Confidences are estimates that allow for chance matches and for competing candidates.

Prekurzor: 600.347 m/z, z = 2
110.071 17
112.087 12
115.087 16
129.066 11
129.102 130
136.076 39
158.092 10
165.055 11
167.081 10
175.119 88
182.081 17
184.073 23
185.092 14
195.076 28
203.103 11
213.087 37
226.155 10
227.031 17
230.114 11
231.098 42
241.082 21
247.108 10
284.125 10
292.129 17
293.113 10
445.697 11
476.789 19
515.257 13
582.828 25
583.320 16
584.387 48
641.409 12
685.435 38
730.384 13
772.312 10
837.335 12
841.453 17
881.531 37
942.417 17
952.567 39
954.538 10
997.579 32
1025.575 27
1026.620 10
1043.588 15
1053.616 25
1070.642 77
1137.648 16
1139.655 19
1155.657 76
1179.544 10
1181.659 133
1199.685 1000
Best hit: ETAGRTPKLAR (high, 99%)
Formula: C50H90N18O16
Calculated monoisotopic mass: 1198.6782 Da
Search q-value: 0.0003
Species: Homo sapiens
Annotated peaks:
y(1) +R 175.12
y(5) 584.39
y(6) +T 685.44
y(10) 1070.64
b(2) +ET 231.10
b(5) +AGR 515.26
b(8) +TPK 841.45
b(9) +L 954.54
b(10) +A 1025.58
y(1)-NH3 158.09
y(8)-NH3 881.53
y(9)-NH3 952.57
y(9)-NH3(2+) 476.79
y(10)-NH3 1053.62
b(2)-H2O 213.09
b(3)-H2O 284.13
a(2) 203.10
a(10) 997.58
p 1199.69
internal-TAG 230.11
Imm-R-NH3 112.09

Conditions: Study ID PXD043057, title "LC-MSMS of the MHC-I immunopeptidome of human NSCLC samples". Origin (species): Homo sapiens. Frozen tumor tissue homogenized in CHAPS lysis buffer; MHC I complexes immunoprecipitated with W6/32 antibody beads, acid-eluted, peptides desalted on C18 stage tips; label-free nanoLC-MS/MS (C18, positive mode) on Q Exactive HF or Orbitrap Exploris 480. Experimental condition: material: lung tumor tissue; clinical group: non-small cell lung carcinoma; extract: MHC class I immunoprecipitation (W6/32), eluted peptides. The peptides were measured without protease digestion.